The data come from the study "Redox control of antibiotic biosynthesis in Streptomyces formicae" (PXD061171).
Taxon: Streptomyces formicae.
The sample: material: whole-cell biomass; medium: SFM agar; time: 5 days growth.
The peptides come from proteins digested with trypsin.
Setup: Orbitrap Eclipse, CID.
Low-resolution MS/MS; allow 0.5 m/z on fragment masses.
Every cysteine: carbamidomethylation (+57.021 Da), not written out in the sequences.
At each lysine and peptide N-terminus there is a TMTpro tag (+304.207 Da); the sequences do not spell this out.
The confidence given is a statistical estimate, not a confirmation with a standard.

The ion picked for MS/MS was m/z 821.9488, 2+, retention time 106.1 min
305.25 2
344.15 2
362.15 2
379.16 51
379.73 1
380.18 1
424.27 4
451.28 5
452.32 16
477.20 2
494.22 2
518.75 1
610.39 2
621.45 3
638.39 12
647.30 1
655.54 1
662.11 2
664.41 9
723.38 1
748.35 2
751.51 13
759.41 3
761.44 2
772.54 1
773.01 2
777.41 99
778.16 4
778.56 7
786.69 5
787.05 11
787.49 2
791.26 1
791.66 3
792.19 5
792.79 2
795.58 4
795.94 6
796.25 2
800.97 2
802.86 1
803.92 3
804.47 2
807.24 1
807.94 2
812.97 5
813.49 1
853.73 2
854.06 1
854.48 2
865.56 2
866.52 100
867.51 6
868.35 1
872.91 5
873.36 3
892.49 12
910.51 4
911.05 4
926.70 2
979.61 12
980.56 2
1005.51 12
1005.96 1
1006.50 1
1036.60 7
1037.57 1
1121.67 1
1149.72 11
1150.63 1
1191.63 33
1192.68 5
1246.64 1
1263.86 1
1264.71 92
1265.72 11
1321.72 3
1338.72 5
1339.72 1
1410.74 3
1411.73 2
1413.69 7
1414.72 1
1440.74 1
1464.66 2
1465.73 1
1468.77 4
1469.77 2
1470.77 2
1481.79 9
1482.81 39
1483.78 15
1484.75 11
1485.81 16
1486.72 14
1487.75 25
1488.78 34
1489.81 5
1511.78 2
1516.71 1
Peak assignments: 379.16 -> y3 | 494.22 -> y4 | 664.41 -> y6 | 777.41 -> y7 | 892.49 -> y8 | 1005.51 -> y9 | 1191.63 -> y10 | 452.32 -> b1 | 638.39 -> b2 | 751.51 -> b3 | 866.52 -> b4 | 979.61 -> b5 | 1036.60 -> b6 | 1149.72 -> b7 | 1264.71 -> b8 | 1321.72 -> b9 | 1468.77 -> b10 | 305.25 -> y2-NH3 | 362.15 -> y3-NH3 | 477.20 -> y4-NH3 | 759.41 -> y7-H2O | 424.27 -> a1 | 610.39 -> a2 | 812.97 -> precursor-H2O²⁺ | 867.51 -> b4 iso1 | 980.56 -> b5 iso1 | 1037.57 -> b6 iso1 | 1150.63 -> b7 iso1 | 1192.68 -> y10 iso1 | 1265.72 -> b8 iso1 | 1469.77 -> b10 iso1
Call: FWLDLGIDGFR (99%)
Modified residues: only the fixed ones
Elemental formula: C73[13C]7H116N16[15N]2O19
Monoisotopic mass: 1641.8840 Da
Precursor error: -0.6 ppm
Matched intensity: 63%
Cleavages seen: 10 of 10
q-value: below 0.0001
Order taken from the database: none